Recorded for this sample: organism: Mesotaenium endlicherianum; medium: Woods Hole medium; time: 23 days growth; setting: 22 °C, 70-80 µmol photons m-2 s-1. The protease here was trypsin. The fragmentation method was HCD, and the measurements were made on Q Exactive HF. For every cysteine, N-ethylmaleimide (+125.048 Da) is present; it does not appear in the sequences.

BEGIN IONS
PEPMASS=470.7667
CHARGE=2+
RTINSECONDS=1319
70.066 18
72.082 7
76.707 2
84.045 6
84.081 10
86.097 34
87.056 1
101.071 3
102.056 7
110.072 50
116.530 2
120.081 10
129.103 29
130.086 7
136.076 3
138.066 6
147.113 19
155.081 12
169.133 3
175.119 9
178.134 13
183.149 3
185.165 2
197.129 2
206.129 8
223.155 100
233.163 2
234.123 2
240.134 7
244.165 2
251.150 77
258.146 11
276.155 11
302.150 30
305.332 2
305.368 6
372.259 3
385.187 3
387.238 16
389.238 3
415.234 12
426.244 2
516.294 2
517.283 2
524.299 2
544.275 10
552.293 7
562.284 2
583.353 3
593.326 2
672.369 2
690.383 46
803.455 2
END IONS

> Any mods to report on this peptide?
No reportable modification.

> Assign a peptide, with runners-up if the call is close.
HLPGFIEK, near certain

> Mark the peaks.
a2 (223.155) | b2 (251.150) | H immonium (110.072) | y6 (690.383) | L/I immonium (86.097) | internal-PGF (302.150) | y1-H2O (129.103) | y1 (147.113) | P immonium (70.066) | internal-PG (155.081) | internal-LPGF (415.234) | y2-H2O (258.146) | y2 (276.155) | internal-PGFIE (544.275) | K-NH3 immonium (84.081) | F immonium (120.081) | E immonium (102.056) | y1-NH3 (130.086) | b5 (552.293) | E-H2O immonium (84.045) | y3 (389.238) | y6-H2O (672.369) | y5 (593.326) | a5 (524.299)

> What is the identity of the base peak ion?
The peak at m/z 223.155 belongs to a2, i.e. the first 2 residues (HL), charge 1+, minus CO.

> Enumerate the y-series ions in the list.
y1, y2, y3, y5 and y6.

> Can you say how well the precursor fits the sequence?
Compared with the calculated m/z (470.7662), the error amounts to +1.1 ppm.